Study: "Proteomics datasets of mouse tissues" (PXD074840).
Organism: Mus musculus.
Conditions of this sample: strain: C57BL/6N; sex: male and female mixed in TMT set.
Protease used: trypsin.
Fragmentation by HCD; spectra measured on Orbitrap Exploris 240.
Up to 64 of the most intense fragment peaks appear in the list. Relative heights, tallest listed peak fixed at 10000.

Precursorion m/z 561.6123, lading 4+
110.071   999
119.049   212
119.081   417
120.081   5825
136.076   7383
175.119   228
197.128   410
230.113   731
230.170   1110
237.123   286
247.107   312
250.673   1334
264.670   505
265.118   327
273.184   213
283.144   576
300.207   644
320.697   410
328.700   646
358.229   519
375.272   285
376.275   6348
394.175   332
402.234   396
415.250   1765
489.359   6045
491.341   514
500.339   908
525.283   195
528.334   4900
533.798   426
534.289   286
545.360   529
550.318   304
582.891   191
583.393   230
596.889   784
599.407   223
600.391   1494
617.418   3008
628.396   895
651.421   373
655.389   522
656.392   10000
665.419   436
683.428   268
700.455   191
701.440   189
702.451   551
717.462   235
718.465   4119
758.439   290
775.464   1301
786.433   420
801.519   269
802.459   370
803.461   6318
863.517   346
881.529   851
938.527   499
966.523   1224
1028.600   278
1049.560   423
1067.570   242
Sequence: RLAGLLK[TMT6plex]PGGHLVTLVTLR [tentative, 50%]
Observed mass: 2242.420 Da
Peak identities: Imm-H 110.07; y1 175.12; whole tag 230.17; b7²⁺ 491.34; y5-H2O 583.39; b10²⁺ 596.89; b11²⁺ 665.42; y6 702.45; y7 801.52